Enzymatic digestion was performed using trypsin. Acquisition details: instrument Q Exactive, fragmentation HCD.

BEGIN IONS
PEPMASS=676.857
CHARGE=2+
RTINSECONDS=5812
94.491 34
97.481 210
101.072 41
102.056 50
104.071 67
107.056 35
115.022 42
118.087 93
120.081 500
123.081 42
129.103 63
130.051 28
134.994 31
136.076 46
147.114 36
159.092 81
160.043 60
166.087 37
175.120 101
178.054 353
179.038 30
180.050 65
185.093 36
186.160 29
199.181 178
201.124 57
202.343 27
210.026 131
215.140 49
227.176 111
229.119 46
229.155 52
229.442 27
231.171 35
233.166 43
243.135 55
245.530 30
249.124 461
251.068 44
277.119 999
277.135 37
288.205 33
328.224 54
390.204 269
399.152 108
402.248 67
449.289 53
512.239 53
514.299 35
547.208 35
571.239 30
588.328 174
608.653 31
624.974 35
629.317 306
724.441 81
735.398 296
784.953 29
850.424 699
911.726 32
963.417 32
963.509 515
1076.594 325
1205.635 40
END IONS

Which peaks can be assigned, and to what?
175.120 y1+ | 288.205 y2+ | 402.248 y3+ | 588.328 y4+ | 735.398 y5+ | 850.424 y6+ | 963.509 y7+ | 1076.594 y8+ | 1205.635 y9+ | 277.119 b2+ | 390.204 b3+ | 249.124 a2+ | 199.181 int(LL-CO) | 201.124 int(LD-CO) | 215.140 int(EL-CO) | 227.176 int(LL) | 229.119 int(LD) | 243.135 int(EL) | 102.056 imm E | 120.081 imm F | 159.092 imm W

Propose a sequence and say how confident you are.
FELLDFWNLR, 0.99

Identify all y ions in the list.
y1, y2, y3, y4, y5, y6, y7, y8 and y9.

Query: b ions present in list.
b2 and b3.

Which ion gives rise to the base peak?
The signal at m/z 277.119 corresponds to b2+, namely the first 2 residues (FE), charge 1+.